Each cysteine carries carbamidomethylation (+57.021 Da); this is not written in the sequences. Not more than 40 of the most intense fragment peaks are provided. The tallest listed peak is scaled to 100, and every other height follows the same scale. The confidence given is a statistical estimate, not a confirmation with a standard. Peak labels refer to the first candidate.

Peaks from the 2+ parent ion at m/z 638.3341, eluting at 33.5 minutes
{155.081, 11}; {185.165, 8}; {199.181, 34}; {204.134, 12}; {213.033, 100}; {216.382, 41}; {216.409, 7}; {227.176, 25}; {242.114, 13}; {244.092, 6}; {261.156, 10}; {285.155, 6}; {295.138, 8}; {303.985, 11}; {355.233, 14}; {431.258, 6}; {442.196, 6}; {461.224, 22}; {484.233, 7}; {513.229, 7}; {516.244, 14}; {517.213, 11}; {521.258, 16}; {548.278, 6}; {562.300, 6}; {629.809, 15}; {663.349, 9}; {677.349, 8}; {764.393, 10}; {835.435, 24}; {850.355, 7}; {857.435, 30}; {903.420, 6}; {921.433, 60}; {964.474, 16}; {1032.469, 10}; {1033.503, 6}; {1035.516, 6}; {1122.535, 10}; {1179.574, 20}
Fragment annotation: a2 = 199.18 | y2 = 204.13 | b2 = 227.18 | b3 = 355.23 | y9(2+) = 461.22 | y10-H2O(2+) = 516.24 | y5 = 521.26 | parent-NH3(2+) = 629.81 | y7 = 677.35 | y9-CH4SO = 857.44 | y9-H2O = 903.42 | y9 = 921.43 | y10-NH3 = 1032.47
Plausible peptides: {"IIQPM(ox)GVTTDGK": "90%"}
Modified residues: oxidation on M5; Monoisotopic mass: 1274.6540 Da; Mass error: -0.3 ppm; Bonds covered: 5 of 11; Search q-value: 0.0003; From protein: Synembryn (si:ch211-195b15.7, A0A8M3AY41); Location: 686-697; Residues the ladder does not order: P4-M5, G6-V7, T8-D10, G11-K12

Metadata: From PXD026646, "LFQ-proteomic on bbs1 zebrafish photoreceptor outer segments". Derived from Danio rerio. The sample: material: photoreceptor outer segments (retina); genotype: bbs1 knockout; time: adult, 5 months; extract: sucrose gradient enriched outer segments. Digestion was done with trypsin. MS/MS on Q Exactive HF, fragmentation by HCD.